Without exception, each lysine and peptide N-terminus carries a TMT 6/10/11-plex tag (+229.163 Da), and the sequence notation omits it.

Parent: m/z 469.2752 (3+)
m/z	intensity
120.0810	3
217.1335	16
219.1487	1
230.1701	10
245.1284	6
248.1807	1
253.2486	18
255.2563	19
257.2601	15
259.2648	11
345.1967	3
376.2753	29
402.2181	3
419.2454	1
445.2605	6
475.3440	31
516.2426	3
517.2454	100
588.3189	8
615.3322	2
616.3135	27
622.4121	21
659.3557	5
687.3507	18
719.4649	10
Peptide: DGDVAPFVK
Confidence: 0.99
Modified residues: only the fixed ones
Error: +1.4 ppm
Share of listed intensity explained: 79%
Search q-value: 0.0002
Order not shown by the fragments: none
Peak labels:
376.2753: y1
475.3440: y2
622.4121: y3
719.4649: y4
345.1967: b1
402.2181: b2
517.2454: b3
616.3135: b4
687.3507: b5
588.3189: a4
659.3557: a5
217.1335: internal PF-CO
245.1284: internal PF
120.0810: imm(F)
230.1701: tag ion

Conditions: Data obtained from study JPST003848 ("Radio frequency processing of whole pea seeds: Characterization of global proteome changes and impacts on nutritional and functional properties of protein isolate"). Taxon: Lathyrus oleraceus subsp. oleraceus. Sample details: material: seed protein isolate. Peptides were produced with trypsin as the protease. Instrument | Q Exactive.